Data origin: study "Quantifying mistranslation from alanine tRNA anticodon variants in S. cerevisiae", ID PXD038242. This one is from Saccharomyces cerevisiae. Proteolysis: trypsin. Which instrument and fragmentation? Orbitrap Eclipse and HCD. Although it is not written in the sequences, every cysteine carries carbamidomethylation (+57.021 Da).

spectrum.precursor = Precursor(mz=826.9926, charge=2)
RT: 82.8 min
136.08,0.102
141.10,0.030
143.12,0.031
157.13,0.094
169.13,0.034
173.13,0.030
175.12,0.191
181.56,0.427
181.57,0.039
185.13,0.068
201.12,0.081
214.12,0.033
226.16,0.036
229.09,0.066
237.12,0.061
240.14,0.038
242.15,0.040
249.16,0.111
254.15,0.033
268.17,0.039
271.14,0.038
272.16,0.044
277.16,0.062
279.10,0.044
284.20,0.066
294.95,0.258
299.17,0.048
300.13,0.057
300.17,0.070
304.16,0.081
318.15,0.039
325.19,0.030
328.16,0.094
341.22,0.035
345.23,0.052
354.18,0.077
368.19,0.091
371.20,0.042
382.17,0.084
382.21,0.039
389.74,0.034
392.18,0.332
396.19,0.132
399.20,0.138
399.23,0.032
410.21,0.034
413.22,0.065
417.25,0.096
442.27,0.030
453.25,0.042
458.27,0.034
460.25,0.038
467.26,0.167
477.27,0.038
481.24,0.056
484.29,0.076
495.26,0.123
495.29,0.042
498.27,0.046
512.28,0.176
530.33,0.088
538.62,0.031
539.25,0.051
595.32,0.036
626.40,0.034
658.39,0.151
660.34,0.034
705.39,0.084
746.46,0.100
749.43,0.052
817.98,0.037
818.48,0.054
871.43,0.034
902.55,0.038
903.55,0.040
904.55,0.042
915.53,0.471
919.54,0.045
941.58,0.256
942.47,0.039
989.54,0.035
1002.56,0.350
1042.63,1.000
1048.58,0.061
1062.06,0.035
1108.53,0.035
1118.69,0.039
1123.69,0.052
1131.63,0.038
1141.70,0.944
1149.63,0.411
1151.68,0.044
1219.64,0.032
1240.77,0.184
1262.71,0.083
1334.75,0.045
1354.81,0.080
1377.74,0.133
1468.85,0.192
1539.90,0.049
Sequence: IAGGNVVTLK[+42.0106]QLLER (very strong)
Modified residues: acetylation on K10; Calculated monoisotopic mass: 1651.9621 Da; Error: +5.2 ppm; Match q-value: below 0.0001; Source protein: Cytochrome B pre-mRNA-processing protein 2 (CBP2, P03874); Observed mass: 1651.971 Da; Stretches of unproven order: L9-K10
What each peak is:
143.12 Imm-K(ac)
157.13 a2
173.13 internal-VT-CO
175.12 y1
185.13 b2
201.12 internal-VT
214.12 internal-NV
229.09 internal-GGN
242.15 b3
271.14 internal-GNV
284.20 internal-LK[+42.0106]
299.17 b4
300.13 internal-AGGN
304.16 y2
328.16 internal-GGNV
396.19 b5-NH3
413.22 b5
417.25 y3
484.29 a6
495.26 b6-NH3
512.28 b6
530.33 y4
658.39 y5
817.98 parent-H2O^2
818.48 parent-NH3^2
941.58 y7
1042.63 y8
1123.69 y9-H2O
1141.70 y9
1240.77 y10
1354.81 y11
1468.85 y13
1539.90 y14